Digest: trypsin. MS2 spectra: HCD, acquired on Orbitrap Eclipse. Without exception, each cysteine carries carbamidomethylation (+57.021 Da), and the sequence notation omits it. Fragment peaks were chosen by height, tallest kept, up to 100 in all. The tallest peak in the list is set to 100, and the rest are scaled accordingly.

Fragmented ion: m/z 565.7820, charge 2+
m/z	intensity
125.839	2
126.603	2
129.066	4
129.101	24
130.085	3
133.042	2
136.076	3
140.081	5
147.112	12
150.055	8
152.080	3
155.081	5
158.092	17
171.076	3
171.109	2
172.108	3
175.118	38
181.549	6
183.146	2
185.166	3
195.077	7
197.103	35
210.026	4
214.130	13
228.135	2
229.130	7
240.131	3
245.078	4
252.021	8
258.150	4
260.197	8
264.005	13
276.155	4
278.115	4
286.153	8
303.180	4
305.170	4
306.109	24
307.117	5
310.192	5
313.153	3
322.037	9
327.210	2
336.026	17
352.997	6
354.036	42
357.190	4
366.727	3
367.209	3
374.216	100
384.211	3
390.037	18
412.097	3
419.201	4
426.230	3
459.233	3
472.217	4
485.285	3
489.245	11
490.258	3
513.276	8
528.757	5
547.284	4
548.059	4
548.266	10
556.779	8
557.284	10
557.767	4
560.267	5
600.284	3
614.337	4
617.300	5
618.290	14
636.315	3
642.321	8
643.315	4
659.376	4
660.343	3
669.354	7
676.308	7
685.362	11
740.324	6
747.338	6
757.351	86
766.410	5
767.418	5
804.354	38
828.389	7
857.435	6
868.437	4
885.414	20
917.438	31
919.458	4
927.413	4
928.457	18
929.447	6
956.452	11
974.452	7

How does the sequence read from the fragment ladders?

Precursor neutral mass is 1129.549 Da (m/z 565.7820, charge state 2+).

From the C-terminus, the y series, with water plus one proton (19.018) as its origin:
y1 175.118: +156.100 = R
y(n) 303.180: +128.062 = a gap that may be Q, or A + G (this step gives no order)
y(n) 374.216: +71.036 = A
y(n) 489.245: +115.029 = D
y(n) 618.290: +129.045 = E
y(n) 747.338: +129.048 = E
y(n) 804.354: +57.016 = G
y(n) 917.438: +113.084 = L/I
From the last y ion up to MH+: 213.12 = a gap that may be G + R, or N + V (this step gives no order)

b series | from N-terminus | start H+ (1.007):
b2 214.130: +213.123 = a gap that may be G + R, or N + V (this step gives no order)
b3 327.210: +113.080 = L/I
b(n) 513.276: +186.066 = a gap that may be W, or A + D, or E + G (this step gives no order)
b(n) 642.321: +129.045 = E
b(n) 757.351: +115.030 = D
b(n) 828.389: +71.038 = A
b(n) 885.414: +57.025 = G
b(n) 956.452: +71.038 = A
The last b ion falls 156.09 short of MH+ minus water, which corresponds to R

Putting the steps together: <213.123>LGEEDAGAR. This is not a full sequence. Leu and Ile weigh the same, so both are written L.

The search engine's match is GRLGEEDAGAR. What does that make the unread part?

The gap of 213.123 is GR, calculated 213.123.
Peptide mass: 1129.548 Da (calculated).

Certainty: 0.99
Ions assigned: int. AG (129.066), y1-NH3 (158.092), y1 (175.118), b2-NH3 (197.103), b2 (214.130), y2-NH3 (229.130), int. ED (245.078), y3-NH3 (286.153), y3 (303.180), b3-NH3 (310.192), b6-NH3^2 (313.153), b3 (327.210), y4-NH3 (357.190), b4-NH3 (367.209), y4 (374.216), y5-NH3 (472.217), a5 (485.285), y5 (489.245), b5 (513.276), y10-NH3^2 (528.757), p-H2O^2 (556.779), p-H2O^2 isotope (557.284), y6-H2O (600.284), y6 (618.290), b6 (642.321), b7-NH3 (740.324), y7 (747.338), b7 (757.351), y8 (804.354), b8 (828.389), b9 (885.414), y9 (917.438), a10 (928.457), b10 (956.452)